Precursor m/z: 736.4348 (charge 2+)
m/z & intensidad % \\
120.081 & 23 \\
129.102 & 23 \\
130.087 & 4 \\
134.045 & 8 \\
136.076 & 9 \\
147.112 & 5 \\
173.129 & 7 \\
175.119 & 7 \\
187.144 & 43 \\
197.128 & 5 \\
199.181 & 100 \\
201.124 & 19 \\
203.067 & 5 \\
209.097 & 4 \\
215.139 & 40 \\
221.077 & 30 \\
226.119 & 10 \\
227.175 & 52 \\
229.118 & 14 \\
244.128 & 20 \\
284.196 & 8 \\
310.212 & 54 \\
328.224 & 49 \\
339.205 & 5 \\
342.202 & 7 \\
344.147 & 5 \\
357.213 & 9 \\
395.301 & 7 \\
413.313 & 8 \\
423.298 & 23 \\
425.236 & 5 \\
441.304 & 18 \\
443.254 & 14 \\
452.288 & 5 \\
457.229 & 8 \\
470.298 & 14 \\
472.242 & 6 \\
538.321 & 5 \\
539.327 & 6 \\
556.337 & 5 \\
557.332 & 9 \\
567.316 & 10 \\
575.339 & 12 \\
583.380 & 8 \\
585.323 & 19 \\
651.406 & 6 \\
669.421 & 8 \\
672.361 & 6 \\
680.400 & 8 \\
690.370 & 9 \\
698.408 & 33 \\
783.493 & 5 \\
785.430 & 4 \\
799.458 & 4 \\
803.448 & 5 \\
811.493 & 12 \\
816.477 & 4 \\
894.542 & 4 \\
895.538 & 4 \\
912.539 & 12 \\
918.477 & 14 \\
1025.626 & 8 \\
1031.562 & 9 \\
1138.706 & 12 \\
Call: IITLIDIDKLLSD (confidence 0.99)
Molecular formula: C67H118N14O22 | Share of listed intensity explained: 70% | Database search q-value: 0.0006 | Neutral mass: 1470.855 Da | Stretches of unproven order: none
Fragment ions: {"y1": 134.045, "y2": 221.077, "y5": 575.339, "y6": 690.370, "y7": 803.448, "y8": 918.477, "y9": 1031.562, "b2": 227.175, "b3": 328.224, "b4": 441.304, "b6": 669.421, "b9": 1025.626, "b10": 1138.706, "y2-18": 203.067, "y5-18": 557.332, "y6-18": 672.361, "b3-18": 310.212, "b4-18": 423.298, "b6-18": 651.406, "a2": 199.181, "a4": 413.313, "internal-LS-28": 173.129, "internal-IT-28": 187.144, "internal-IT-18": 197.128, "internal-LS": 201.124, "internal-IT": 215.139, "internal-ID": 229.118, "internal-DK": 244.128, "internal-LID": 342.202, "internal-DID": 344.147, "internal-IDK": 357.213, "internal-IDID": 457.229, "internal-IDKL": 470.298, "internal-DIDK": 472.242}

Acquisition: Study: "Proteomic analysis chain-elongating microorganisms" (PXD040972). Experimental condition: organism: Clostridium kluyveri-dominated enrichment culture; material: cell pellet; medium: mineral medium. The peptides result from digestion with trypsin. The fragmentation method was HCD, and the measurements were made on Q Exactive.